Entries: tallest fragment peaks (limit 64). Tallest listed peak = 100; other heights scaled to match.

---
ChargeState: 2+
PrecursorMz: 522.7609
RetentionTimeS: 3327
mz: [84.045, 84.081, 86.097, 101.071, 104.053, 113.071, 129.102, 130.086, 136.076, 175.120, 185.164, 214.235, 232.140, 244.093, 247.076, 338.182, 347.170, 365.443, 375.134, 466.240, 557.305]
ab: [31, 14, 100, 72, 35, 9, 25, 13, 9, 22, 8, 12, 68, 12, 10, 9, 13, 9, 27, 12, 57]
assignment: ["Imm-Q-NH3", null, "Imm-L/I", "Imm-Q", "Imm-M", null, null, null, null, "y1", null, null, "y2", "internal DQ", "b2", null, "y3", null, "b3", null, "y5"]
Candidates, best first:
#1 MDQLPLDGR: 0.99
Theoretical neutral mass: 1043.5070 Da | Error: +0.3 ppm

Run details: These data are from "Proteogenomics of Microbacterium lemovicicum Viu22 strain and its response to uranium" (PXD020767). The sample is from Microbacterium sp. LEw-1055. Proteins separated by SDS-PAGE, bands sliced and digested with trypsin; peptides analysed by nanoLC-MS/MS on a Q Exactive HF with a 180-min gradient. Experimental condition: strain: Viu22. Digested with trypsin. Run on Q Exactive HF.